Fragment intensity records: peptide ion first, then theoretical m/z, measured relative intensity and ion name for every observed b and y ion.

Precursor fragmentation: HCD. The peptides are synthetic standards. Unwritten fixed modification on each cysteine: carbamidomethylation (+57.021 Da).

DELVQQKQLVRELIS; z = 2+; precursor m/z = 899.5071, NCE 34
106.0499 4 y1
219.1339 6 y2
245.0768 99 b2
358.1609 100 b3
457.2293 32 b4
585.2878 6 b5
617.3617 28 y5
669.3804 9 b11^2
671.3961 10 y11^2
713.3464 6 b6
716.4301 12 y6
720.9303 8 y12^2
733.9017 19 b12^2
777.4723 6 y13^2
790.4437 25 b13^2
829.5142 16 y7
841.9936 4 y14^2
846.9858 14 b14^2
957.5728 28 y8
969.5000 7 b8
1085.6677 25 y9
1213.7263 20 y10
1341.7849 23 y11
1440.8533 4 y12

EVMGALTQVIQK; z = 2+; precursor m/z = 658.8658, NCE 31
147.1128 36 y1
229.1183 84 b2
275.1714 25 y2
360.1588 5 b3
388.2554 31 y3
417.1802 6 b4
487.3239 18 y4
488.2173 9 b5
544.8102 11 y10^2
601.3014 3 b6
615.3824 24 y5
702.3491 6 b7
716.4301 87 y6
829.5142 71 y7
900.5513 25 y8
929.4761 5 b9
957.5728 100 y9
1088.6133 63 y10
1170.6188 10 b11

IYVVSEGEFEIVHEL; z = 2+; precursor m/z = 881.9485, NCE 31
277.1547 100 b2
376.2231 46 b3
398.2034 34 y3
475.2915 3 b4
497.2718 14 y4
610.3559 8 y5
739.3985 6 y6
886.4669 7 y7
1015.5095 2 y8
1072.5310 14 y9
1201.5735 4 y10
1288.6056 23 y11
1387.6740 14 y12
1486.7424 7 y13

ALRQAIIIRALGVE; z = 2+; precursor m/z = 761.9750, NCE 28
148.0604 34 y1
185.1284 13 b2
247.1288 13 y2
304.1503 7 y3
341.2296 54 b3
417.2344 6 y4
469.2881 11 b4
518.3429 38 b9^2
553.8615 11 b10^2
610.4035 14 b11^2
638.9142 12 b12^2
644.3726 20 y6
653.4093 12 b6
669.9144 15 y12^2
688.4484 100 b13^2
757.4567 12 y7
766.4934 23 b7
870.5407 20 y8
879.5775 12 b8
983.6248 19 y9
1054.6619 20 y10
1182.7205 41 y11

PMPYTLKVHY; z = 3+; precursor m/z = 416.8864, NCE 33
182.0812 31 y1
229.1005 29 b2
319.1401 100 y2
326.1533 3 b3
330.1974 2 y5^2
418.2085 21 y3
462.2529 9 y7^2
489.2166 4 b4
510.7793 34 y8^2
534.2889 2 b9^2
546.3035 25 y4
576.2995 3 y9^2
659.3875 18 y5
760.4352 40 y6
923.4985 23 y7
1020.5513 5 y8

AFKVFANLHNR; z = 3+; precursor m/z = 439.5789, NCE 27
175.1190 11 y1
213.6140 16 y3^2
219.1128 17 b2
270.1561 9 y4^2
289.1619 22 y2
327.1775 10 y5^2
347.2078 4 b3
362.6961 21 y6^2
389.7159 2 b7^2
426.2208 59 y3
436.2303 71 y7^2
446.2762 15 b4
485.7645 74 y8^2
514.7874 2 b9^2
539.3049 17 y4
549.8120 100 y9^2
571.8089 1 b10^2
593.3446 5 b5
623.3462 12 y10^2
653.3478 27 y5
724.3849 35 y6
778.4246 6 b7
871.4533 37 y7
891.5087 2 b8
970.5217 12 y8